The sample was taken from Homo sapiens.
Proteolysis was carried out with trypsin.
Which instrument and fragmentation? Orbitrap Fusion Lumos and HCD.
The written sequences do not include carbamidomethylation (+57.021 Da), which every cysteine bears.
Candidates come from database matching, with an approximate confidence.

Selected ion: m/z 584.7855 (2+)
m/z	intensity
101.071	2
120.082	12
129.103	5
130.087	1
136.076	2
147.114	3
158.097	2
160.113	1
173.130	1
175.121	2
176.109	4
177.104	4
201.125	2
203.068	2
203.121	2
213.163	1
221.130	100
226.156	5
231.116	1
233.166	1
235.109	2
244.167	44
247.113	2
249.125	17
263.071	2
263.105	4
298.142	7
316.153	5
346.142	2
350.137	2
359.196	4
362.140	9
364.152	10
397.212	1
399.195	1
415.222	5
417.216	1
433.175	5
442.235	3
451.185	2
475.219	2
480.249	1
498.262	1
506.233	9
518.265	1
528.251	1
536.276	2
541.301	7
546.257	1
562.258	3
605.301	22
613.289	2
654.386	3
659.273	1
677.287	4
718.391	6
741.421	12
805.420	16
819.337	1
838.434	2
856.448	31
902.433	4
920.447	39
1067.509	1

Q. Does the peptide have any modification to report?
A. Yes. Modification entry: oxidation on M7.

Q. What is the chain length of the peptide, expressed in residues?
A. 10 residues in total.

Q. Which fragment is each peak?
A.
y1 +K 147.114
y2 +P 244.167
y3 +D 359.196
y4 +M(+15.99) 506.233
y5 +V 605.301
y6 +I 718.391
y7 +S 805.420
y8 +D 920.447
y9 +F 1067.509
b2 +TF 249.125
b3 +D 364.152
b4 +S 451.185
y1-18 129.103
y1-17 130.087
y2-18 226.156
y4-64 442.235
y5-64 541.301
y6-64 654.386
y7-64 741.421
y8-64 856.448
y8-18 902.433
b2-18 231.116
b3-18 346.142
b4-18 433.175
b5-18 546.257
a2 221.130
int. SI-28 173.130
int. SI 201.125
int. DS 203.068
int. IV 213.163
int. FD-28 235.109
int. VM(+15.99) 247.113
int. M(+15.99)D 263.071
int. FD 263.105
int. DSI-18 298.142
int. DSI 316.153
int. FDS 350.137
int. VM(+15.99)D 362.140
int. DSIV 415.222
Imm-F 120.082

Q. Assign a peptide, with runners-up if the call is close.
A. TFDSIVM(+15.99)DPK (very strong, 99%)

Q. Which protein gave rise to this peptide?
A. Protein disulfide-isomerase A4 (PDIA4, P13667), residues 534 to 543.

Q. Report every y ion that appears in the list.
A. y1, y2, y3, y4, y5, y6, y7, y8 and y9.